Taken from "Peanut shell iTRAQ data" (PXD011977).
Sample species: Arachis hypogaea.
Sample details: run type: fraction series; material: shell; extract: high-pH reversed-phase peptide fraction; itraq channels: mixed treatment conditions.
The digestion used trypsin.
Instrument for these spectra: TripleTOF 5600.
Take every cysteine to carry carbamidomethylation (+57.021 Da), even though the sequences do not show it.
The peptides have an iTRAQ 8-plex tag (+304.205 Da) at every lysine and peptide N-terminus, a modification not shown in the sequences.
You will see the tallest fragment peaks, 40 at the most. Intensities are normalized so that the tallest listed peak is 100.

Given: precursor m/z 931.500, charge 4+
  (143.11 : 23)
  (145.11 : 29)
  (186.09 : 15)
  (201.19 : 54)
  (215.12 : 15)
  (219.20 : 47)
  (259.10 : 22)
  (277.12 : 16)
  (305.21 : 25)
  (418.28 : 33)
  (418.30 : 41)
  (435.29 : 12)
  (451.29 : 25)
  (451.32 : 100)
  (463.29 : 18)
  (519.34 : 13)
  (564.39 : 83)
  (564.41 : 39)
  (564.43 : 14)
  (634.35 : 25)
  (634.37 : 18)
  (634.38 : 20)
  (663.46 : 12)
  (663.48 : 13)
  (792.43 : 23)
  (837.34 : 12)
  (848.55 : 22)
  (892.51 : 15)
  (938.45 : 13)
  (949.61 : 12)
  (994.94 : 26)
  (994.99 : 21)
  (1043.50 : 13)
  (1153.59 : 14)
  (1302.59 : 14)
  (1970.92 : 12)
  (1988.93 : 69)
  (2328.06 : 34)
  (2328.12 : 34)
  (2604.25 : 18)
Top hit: LTDGTVFDSSFERDNPIEFELGTGQVIK - very high
Formula: C152[13C]14H260N40[15N]2O54 | Cleavages seen: 14 of 27 | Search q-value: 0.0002 | Protein: peptidylprolyl isomerase (Ahy_A04g019837, A0A445DGQ0) | Location: 58-85 | Stretches of unproven order: G4-T5, V6-D8, S9-N15, I17-E18, F19-E20, L21-G22, G24-Q25
Peak labels: 451.32 is y1 | 564.41 is y2 | 663.48 is y3 | 848.55 is y5 | 949.61 is y6 | 418.30 is b1 | 519.34 is b2 | 634.37 is b3 | 792.43 is b5 | 1153.59 is b8 | 1988.93 is b15 | 994.99 is b15^2 | 1043.50 is b16^2 | 2328.12 is b18 | 2604.25 is b20 | 1970.92 is b15-H2O | 277.12 is internal-FE | 305.21 is intact tag